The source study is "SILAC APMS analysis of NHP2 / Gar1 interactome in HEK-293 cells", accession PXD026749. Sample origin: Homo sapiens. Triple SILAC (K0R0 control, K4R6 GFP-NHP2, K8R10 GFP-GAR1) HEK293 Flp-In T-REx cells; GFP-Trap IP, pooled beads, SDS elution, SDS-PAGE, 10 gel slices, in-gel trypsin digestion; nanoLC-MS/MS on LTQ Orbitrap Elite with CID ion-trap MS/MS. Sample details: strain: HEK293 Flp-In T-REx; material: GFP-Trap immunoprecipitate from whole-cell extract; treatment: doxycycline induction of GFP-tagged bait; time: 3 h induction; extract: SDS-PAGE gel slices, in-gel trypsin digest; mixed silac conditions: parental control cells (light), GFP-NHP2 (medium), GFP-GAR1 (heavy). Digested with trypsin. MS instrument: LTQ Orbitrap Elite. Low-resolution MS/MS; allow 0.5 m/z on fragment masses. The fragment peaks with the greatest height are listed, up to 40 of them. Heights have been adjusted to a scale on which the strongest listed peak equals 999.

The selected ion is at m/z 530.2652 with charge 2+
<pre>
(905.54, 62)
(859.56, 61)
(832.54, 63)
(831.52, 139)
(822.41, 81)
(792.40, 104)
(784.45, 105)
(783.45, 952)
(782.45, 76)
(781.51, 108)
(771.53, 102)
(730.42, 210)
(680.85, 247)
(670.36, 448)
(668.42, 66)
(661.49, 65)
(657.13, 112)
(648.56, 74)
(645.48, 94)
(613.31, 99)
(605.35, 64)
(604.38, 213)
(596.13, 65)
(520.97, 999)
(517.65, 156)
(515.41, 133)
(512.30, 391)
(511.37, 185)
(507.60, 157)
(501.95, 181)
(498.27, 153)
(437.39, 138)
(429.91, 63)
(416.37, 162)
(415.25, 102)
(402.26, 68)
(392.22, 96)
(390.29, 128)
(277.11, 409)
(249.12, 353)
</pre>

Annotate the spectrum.
y4 (498.27), y5 +D (613.31), y6 +G (670.36), y7 +L (783.45), y7^2 (392.22), b2 +YL (277.11), b3 +L (390.29), b7 (822.41), a2 (249.12), precursor-18^2 (520.97), y7 13C (784.45)

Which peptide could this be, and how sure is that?
YLLGDMEGR(+6) - secure

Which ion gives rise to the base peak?
At m/z 520.97 the ion is precursor-18^2, which denotes the whole peptide after loss of water.

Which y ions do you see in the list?
y4, y5, y6 and y7.

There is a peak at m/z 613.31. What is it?
m/z 613.31 = y5; the last 5 residues (DMEGR), charge 1+.

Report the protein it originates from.
DNA damage-binding protein 1 (DDB1, Q16531), residues 271 to 279.